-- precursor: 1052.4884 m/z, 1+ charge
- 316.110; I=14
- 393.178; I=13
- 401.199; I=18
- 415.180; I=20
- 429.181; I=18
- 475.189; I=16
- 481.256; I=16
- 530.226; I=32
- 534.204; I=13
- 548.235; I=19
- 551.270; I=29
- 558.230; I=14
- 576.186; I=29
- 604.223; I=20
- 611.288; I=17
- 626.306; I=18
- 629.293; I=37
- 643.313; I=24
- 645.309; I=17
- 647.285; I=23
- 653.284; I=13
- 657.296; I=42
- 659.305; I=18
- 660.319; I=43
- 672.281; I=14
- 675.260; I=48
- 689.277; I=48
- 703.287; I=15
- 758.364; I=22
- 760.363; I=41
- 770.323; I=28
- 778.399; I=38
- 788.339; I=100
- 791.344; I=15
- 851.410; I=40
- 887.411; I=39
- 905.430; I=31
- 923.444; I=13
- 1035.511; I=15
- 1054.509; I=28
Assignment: MEVDEALVF (near certain)
Modifications: none | Chemical formula: C47H73N9O16S | Calculated monoisotopic mass: 1051.4896 Da | Cleavages seen: 4 of 8 | Organism: Homo sapiens | Order not shown by the fragments: M1-E5
Peak annotations: 316.110 [DEA internal] | 415.180 [VDEA internal] | 604.223 [b5] | 675.260 [b6] | 788.339 [b7] | 887.411 [b8]

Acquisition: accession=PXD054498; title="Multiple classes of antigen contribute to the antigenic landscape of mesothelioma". Species of origin: Homo sapiens. Experimental condition: material: pleural effusion cells; clinical group: epithelioid malignant pleural mesothelioma; extract: HLA class I peptides (W6/32 immunoprecipitation). Sample preparation did not include digestion with a protease. Acquisition was done on Bruker Daltonics timsTOF series.